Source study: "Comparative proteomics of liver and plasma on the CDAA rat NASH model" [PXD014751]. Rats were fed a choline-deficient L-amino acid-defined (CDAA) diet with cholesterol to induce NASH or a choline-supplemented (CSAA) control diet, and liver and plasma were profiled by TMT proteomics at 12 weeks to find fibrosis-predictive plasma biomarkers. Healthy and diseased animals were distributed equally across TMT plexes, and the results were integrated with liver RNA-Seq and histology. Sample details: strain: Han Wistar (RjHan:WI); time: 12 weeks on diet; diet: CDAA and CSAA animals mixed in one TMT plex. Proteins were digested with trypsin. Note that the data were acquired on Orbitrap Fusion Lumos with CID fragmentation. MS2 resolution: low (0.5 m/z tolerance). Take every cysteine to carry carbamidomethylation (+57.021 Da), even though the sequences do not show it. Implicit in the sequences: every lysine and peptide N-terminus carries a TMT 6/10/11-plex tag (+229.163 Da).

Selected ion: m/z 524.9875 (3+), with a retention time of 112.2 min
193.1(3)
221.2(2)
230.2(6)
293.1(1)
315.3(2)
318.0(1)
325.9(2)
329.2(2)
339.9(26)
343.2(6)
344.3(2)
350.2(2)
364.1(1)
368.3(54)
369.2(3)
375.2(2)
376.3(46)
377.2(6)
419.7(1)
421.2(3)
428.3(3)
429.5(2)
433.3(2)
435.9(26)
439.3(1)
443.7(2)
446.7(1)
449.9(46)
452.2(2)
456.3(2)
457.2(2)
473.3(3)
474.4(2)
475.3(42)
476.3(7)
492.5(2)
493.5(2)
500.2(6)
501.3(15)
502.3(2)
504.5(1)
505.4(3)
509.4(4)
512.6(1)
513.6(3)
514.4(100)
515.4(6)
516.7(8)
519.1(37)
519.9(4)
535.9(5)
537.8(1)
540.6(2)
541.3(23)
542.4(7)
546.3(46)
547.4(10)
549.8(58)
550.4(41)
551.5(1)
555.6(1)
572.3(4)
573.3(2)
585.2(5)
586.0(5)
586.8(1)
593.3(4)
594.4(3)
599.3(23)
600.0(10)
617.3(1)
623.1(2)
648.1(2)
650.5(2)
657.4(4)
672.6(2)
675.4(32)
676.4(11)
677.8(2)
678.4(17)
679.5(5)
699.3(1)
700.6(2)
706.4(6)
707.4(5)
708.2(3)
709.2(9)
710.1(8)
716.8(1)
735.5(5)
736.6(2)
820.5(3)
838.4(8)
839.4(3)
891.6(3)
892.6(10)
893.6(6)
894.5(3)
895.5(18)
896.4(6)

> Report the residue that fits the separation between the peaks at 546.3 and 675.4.
The step is 129.1; glutamate (E) has residue mass 129.0 and matches it.

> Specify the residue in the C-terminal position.
Lysine, written K.

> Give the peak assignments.
y1+ = 376.3, y2+ = 475.3, y3+ = 546.3, y4+ = 675.4, y5+ = 838.4, y6+ = 895.5, b2+ = 428.3, b3+ = 541.3, b4+ = 678.4, b4++ = 339.9, b5+ = 735.5, b5++ = 368.3, b6++ = 449.9, b7++ = 514.4, b8++ = 549.8, b9++ = 599.3, y4-H2O+ = 657.4, precursor-H2O+++ = 519.1, y1+ isotope = 377.2, y2+ isotope = 476.3, b3+ isotope = 542.4, y3+ isotope = 547.4, y4+ isotope = 676.4, b4+ isotope = 679.5, b5+ isotope = 736.6, y5+ isotope = 839.4, y6+ isotope = 896.4

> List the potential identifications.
{"VVLHGYEAVK": 0.99}